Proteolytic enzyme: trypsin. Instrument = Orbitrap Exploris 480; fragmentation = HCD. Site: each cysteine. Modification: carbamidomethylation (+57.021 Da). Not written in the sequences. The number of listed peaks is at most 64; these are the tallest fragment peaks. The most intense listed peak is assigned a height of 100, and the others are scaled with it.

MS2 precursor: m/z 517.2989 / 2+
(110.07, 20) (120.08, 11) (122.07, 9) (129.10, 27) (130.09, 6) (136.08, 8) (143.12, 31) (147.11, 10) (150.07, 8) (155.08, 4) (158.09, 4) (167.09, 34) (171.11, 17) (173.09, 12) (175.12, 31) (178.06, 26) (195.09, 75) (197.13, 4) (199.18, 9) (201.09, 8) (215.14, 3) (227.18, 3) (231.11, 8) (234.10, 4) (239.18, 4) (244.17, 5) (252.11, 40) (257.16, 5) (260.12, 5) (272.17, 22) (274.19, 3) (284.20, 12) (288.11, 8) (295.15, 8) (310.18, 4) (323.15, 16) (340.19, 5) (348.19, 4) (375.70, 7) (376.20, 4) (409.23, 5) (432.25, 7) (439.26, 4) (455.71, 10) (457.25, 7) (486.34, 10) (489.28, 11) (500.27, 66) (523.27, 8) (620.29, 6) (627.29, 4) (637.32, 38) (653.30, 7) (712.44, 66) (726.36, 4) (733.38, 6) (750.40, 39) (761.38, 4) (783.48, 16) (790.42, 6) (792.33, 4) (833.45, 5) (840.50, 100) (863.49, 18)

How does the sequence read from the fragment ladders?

At charge 2+, a precursor m/z of 517.2989 gives a neutral mass of 1032.583 Da.

The y-ion series, read from the C-terminus, with a start of 19.018 (water plus a proton):
y1 175.12: +156.10 = R
y2 272.17: +97.05 = P
y3 409.23: +137.06 = H
y4 523.27: +114.04 = N
y5 637.32: +114.05 = N
y6 750.40: +113.08 = L/I
y7 863.49: +113.09 = L/I
MH+ - last y ion: 170.10 = a gap, perhaps A + V, or G + L/I

Reading from the N-terminal end, the b series starts at a proton (1.007):
b2 171.11: +170.10 = a gap, perhaps A + V, or G + L/I
b3 284.20: +113.09 = L/I

Reading, N- to C-terminus: [170.10]LLNNHPR (unresolved stretches are given as masses). L stands for leucine or isoleucine, which have the same mass.

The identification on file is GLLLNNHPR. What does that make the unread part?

Gap 170.10 -> GL (170.106)
Calculated mass 1032.583 Da; observed 1032.583 Da.

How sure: 99%
Peak annotations: imm(H) at 110.07, a_2 at 143.12, y_1-NH3 at 158.09, b_2 at 171.11, y_1 at 175.12, y_2 at 272.17, b_3 at 284.20, y_6²⁺ at 375.70, y_3 at 409.23, y_7²⁺ at 432.25, y_4 at 523.27, y_5-NH3 at 620.29, y_5 at 637.32, y_6-NH3 at 733.38, y_6 at 750.40, y_7 at 863.49
Likely co-fragmented peptide: GHGAPELVVR, charge 2, m/z 517.79; its peaks: b_2 at 195.09, b_3 at 252.11, y_2 at 274.19, b_4 at 323.15, y_4 at 486.34, y_6 at 712.44, y_7 at 783.48, y_8 at 840.50